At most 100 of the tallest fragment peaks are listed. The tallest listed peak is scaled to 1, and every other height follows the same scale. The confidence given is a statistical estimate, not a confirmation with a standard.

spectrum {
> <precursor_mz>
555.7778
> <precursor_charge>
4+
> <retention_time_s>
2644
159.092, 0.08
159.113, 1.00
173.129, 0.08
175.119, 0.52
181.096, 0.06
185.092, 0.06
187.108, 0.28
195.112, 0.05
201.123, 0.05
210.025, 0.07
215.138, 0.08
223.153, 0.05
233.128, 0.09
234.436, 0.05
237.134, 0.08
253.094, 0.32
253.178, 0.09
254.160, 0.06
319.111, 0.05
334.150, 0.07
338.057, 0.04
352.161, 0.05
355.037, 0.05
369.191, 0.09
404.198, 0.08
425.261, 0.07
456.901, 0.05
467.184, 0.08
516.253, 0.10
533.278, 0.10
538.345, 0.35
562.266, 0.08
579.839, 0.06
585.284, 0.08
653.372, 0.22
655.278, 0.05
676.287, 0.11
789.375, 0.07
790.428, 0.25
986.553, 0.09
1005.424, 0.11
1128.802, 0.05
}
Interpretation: SVDVHDFTVM(ox)SPVHDIHIR (confidence 90%)
Modifications: oxidation on M10; Molecular formula: C97H150N28O30S; Intensity explained: 63%; Cleavages seen: 7 of 18; Measured neutral mass: 2219.082 Da; Residues the ladder does not order: S1-V2, D3-S11, P12-V13, H17-I18
Marked peaks:
a2: 159.113
TV-CO internal: 173.129
y1: 175.119
SP internal: 185.092
b2: 187.108
TV internal: 201.123
VH internal: 237.134
HD internal: 253.094
DVH internal: 352.161
y3: 425.261
y4: 538.345
y5: 653.372
y6: 790.428
y8: 986.553

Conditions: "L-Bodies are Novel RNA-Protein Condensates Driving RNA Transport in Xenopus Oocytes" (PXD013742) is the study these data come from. In terms of species, the sample is from Xenopus laevis. Sample conditions: material: oocyte lysate, cross-linked, size-exclusion void-volume fractions; time: stage II oocyte. Peptides were generated by digestion with trypsin. Run on Q Exactive.